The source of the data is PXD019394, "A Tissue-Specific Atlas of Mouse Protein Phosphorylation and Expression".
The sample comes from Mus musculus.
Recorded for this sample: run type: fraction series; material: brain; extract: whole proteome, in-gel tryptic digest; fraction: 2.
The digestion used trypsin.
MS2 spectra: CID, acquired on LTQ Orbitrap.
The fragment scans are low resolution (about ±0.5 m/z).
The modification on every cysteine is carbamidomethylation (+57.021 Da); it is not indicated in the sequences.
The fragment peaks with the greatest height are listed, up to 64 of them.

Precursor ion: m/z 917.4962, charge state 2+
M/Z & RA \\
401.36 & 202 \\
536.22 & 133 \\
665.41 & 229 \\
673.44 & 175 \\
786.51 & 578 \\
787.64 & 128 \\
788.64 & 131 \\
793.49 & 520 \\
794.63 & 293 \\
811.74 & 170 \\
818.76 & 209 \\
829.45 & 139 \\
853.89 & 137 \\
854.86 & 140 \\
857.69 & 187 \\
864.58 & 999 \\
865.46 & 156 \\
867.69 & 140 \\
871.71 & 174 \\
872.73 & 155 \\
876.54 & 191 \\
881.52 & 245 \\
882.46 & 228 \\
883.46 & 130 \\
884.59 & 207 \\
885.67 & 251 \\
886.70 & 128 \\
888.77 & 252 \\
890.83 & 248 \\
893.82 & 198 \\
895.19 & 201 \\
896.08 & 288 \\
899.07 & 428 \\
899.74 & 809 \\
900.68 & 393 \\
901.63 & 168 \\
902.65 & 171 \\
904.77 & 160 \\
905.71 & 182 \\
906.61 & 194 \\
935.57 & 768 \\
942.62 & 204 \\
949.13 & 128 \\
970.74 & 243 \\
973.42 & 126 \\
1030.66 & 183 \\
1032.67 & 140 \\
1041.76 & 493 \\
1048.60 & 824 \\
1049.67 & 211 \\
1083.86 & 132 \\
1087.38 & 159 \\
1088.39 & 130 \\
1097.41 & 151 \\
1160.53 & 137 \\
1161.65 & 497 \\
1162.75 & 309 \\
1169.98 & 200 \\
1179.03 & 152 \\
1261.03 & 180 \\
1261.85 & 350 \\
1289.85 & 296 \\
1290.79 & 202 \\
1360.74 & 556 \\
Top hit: FVGGIAQIIAAQEEM[+15.9949]LK
Confidence: confident
Next best: -
Chemical formula: C82H136N20O25S
Monoisotopic mass: 1832.9706 Da
Mass error: +3.9 ppm
Matched intensity: 53%
Cleavages seen: 9 of 16
Protein: Talin 2 (Tln2, A0A1L1SQ51)
Species: Mus musculus
Measured neutral mass: 1832.978 Da
Ions assigned:
y4 536.22
y5 665.41
y6 793.49
y7 864.58
y8 935.57
y9 1048.60
y10 1161.65
y11 1289.85
y12 1360.74
b7 673.44
b8 786.51
b9 899.74
b10 970.74
b11 1041.76
y9-H2O 1030.66
b8 13C 787.64
y6 13C 794.63
y7 13C 865.46
b9 13C 900.68
y9 13C 1049.67
y10 13C 1162.75
y11 13C 1290.79